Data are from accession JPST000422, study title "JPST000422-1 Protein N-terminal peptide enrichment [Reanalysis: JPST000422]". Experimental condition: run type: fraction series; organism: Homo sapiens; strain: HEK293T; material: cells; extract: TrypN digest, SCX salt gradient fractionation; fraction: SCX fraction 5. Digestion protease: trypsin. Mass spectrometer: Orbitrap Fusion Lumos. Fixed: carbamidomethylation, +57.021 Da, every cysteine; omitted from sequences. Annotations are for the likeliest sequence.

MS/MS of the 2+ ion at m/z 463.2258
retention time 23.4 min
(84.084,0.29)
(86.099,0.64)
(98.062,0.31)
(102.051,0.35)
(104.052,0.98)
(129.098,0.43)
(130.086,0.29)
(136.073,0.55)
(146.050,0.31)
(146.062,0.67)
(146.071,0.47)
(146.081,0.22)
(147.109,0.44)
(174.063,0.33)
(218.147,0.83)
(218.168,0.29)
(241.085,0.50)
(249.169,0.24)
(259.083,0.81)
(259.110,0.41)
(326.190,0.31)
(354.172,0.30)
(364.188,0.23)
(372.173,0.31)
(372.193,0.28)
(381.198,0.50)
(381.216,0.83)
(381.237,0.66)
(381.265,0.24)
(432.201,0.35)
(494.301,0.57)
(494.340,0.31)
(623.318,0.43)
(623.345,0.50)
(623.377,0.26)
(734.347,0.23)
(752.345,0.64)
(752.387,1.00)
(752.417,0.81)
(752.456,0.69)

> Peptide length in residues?
Length: 7 residues.

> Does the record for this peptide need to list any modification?
The answer is yes: acetylation on the N-terminus.

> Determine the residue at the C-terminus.
The residue is lysine (K).

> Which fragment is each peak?
381.216 -> y3; 494.301 -> y4; 623.345 -> y5; 752.387 -> y6; 130.086 -> y1-NH3; 364.188 -> y3-NH3; 146.062 -> a1; 354.172 -> internal-EEI-H2O; 372.173 -> internal-EEI; 84.084 -> imm. K-NH3; 86.099 -> imm. L/I; 104.052 -> imm. M

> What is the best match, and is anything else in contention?
#1 [+42.0106]-MEEIYAK (confidence 99%)

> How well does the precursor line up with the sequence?
The expected m/z is 463.2204, making the error +11.6 ppm.